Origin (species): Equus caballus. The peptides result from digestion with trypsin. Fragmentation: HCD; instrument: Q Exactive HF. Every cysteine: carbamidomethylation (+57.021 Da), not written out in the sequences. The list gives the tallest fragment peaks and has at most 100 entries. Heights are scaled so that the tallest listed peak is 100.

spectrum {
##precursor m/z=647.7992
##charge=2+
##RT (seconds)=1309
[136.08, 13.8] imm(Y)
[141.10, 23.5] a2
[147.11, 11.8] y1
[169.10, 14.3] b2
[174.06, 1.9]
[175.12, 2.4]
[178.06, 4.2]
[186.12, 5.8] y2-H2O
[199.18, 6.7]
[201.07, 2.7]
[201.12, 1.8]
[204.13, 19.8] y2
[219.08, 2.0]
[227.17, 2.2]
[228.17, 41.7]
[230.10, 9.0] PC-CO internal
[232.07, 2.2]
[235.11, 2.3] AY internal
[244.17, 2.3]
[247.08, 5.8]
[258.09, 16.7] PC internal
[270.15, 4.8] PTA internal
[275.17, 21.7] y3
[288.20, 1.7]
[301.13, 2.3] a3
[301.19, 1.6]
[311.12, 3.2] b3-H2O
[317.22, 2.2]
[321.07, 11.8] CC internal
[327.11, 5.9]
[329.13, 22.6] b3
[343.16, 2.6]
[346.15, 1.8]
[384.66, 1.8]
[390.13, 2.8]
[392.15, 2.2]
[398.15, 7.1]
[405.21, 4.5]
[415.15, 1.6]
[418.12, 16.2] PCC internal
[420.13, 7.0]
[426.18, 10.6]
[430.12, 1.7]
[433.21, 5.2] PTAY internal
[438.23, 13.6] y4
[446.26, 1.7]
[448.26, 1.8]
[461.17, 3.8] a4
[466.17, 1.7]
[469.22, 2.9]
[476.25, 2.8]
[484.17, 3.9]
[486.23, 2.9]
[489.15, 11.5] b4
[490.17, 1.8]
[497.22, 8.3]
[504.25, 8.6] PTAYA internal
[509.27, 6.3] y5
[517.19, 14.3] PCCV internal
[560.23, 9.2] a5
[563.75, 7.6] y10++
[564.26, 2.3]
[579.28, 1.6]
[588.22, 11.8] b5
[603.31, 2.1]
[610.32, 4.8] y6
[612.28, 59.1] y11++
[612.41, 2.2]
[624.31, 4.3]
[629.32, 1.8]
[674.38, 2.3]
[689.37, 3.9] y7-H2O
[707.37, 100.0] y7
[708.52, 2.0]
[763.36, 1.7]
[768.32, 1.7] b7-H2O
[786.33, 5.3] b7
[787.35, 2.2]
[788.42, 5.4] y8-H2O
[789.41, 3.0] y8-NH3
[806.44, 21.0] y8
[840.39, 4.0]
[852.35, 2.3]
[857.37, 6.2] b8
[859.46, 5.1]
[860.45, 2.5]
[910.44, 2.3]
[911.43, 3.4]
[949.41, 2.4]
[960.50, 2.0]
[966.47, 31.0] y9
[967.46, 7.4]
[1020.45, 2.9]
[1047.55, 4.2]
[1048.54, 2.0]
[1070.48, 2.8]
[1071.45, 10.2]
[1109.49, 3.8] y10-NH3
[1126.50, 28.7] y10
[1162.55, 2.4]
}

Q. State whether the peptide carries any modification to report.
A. No, nothing to report.

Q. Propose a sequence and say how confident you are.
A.
  APCCVPTAYAGK [99%]

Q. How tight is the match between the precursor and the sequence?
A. m/z calculated: 647.7996. Resulting error: -0.6 ppm.

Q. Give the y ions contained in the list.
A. y1, y2, y3, y4, y5, y6, y7, y8, y9, y10 and y11.